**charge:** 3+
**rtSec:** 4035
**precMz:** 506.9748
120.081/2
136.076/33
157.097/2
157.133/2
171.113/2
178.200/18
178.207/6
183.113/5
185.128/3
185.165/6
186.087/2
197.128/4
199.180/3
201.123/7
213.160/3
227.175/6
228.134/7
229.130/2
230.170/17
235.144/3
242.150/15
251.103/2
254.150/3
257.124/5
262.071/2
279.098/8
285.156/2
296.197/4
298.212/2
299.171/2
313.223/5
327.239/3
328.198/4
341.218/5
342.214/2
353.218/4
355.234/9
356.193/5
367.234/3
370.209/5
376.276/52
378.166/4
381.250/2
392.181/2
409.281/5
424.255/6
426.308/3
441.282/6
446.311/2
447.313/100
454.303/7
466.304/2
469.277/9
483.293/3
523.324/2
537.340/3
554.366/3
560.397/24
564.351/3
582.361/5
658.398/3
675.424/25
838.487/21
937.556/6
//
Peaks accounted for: y1 +K[TMT6plex] (376.28), y2 +A (447.31), y3 +I (560.40), y4 +D (675.42), y5 +Y (838.49), y6 +V (937.56), b3 +GAV (228.13), b4 +G (285.16), b5 +A (356.19), b6 +L (469.28), b7 +L (582.36), y4-NH3 (658.40), b7-H2O (564.35), a5 (328.20), a6 (441.28), a7 (554.37), int VG (157.10), int AL-CO (157.13), int AV (171.11), int AL (185.13), int LV-CO (185.17), int LL-CO (199.18), int LV (213.16), int LL (227.18), int GAL (242.15), int YD-CO (251.10), int YD (279.10), int ALL (298.21), int AVGA (299.17), int VGAL (341.22), int GALL (355.23), int VYD (378.17), int YDI (392.18), Y immonium (136.08), cleaved tag (230.17)
Assignment: GAVGALLVYDIAK[TMT6plex], firm, 99%
Modifications: a TMT 6/10/11-plex tag on K13
Precursor mass error: +0.4 ppm
Cleavages seen: 10 of 12
Precursor neutral mass: 1517.903 Da

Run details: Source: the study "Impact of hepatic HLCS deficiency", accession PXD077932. Organism of origin: Mus musculus. Sample details: run type: fraction series; material: liver; genotype: Hlcs floxed; time: 24 h fasted; tmt mix: eGFP-injected control and iCre-injected Hlcs liver knockout; fraction: 4. The proteins underwent trypsin digestion. The peptide ions were fragmented by HCD; the mass spectrometer was Orbitrap Fusion Lumos.